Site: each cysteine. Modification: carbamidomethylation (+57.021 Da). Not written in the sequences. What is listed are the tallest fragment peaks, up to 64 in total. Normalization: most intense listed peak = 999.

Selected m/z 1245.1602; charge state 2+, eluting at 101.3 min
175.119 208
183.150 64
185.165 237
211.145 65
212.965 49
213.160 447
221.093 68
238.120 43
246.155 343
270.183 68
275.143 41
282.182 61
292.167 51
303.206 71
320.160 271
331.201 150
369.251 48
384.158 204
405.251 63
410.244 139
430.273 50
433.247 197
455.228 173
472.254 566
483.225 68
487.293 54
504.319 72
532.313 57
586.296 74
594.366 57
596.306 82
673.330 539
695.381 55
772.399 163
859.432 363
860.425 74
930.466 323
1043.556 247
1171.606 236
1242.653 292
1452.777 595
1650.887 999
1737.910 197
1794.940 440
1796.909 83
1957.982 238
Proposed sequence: VLVGYYGSPTPLAQLASVSNPEAR
Confidence: almost certain
Runners-up: none found
Mods: none
Molecular formula: C112H177N29O35
Mass error: +3.9 ppm
Cleavages seen: 18 of 23
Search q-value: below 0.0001
Neutral mass: 2488.306 Da
Order taken from the database: V1-L2, V3-G4, P9-T10, P11-L12, P21-E22
Fragment matches:
175.119,y1
183.150,int. PL-CO
185.165,a2
211.145,int. PL
213.160,b2
221.093,int. GY
246.155,y2
270.183,int. LVG
282.182,int. PLA
320.160,int. VGY
369.251,b4
384.158,int. GYY
410.244,int. PLAQ
433.247,int. LVGY
455.228,y4-NH3
472.254,y4
483.225,int. VGYY
504.319,a5
532.313,b5
586.296,y5
594.366,int. PLAQLA
673.330,y6
695.381,b6
772.399,y7
859.432,y8
930.466,y9
1043.556,y10
1171.606,y11
1242.653,y12
1452.777,y14
1650.887,y16
1737.910,y17
1794.940,y18
1957.982,y19

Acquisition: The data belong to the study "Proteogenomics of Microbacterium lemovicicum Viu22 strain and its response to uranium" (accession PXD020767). Biological source: Microbacterium sp. LEw-1055. Peptides were generated by digestion with trypsin. The instrument was Q Exactive HF.